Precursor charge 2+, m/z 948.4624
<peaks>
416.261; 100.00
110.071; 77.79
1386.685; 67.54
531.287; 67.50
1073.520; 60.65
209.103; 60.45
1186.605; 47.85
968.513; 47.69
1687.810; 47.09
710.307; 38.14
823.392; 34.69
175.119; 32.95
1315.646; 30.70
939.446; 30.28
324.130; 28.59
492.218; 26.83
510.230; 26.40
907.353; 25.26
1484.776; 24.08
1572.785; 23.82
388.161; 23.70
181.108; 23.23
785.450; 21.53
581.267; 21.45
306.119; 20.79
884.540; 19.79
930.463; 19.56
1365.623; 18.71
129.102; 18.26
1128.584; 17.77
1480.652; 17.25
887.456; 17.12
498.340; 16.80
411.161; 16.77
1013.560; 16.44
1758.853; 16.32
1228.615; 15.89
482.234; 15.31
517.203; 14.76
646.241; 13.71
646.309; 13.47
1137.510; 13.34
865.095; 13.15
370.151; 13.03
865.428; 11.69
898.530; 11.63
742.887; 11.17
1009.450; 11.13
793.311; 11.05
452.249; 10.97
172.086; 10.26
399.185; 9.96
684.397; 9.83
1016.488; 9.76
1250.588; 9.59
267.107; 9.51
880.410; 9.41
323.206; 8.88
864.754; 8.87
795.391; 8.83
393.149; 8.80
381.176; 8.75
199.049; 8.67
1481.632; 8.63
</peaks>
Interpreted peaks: 175.119 -> y1; 416.261 -> y3; 531.287 -> y4; 646.309 -> y5; 887.456 -> y7; 1073.520 -> y9; 1186.605 -> y10; 1315.646 -> y11; 1386.685 -> y12; 1572.785 -> y14; 1687.810 -> y15; 1758.853 -> y16; 209.103 -> b2; 324.130 -> b3; 411.161 -> b4; 510.230 -> b5; 581.267 -> b6; 710.307 -> b7; 823.392 -> b8; 880.410 -> b9; 1009.450 -> b10; 1137.510 -> b11; 1250.588 -> b12; 1365.623 -> b13; 1480.652 -> b14; 306.119 -> b3-H2O; 393.149 -> b4-H2O; 492.218 -> b5-H2O; 181.108 -> a2; 482.234 -> a5; 939.446 -> parent-H2O++; 110.071 -> H immonium
Best hit: HADSVAELGEQIDS[+27.9949]LQR
Estimated confidence: 90%
Not ruled out: n/a
Elemental formula: C78H126N24O31
Theoretical neutral mass: 1894.9021 Da
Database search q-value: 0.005

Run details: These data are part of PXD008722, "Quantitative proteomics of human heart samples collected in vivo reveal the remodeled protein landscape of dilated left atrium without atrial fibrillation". The biological source of the sample is Homo sapiens. Sample details: material: right atrium biopsy; clinical group: mitral valve regurgitation; fraction: 4. The digest was prepared with trypsin. Run on Q Exactive, fragmented with HCD.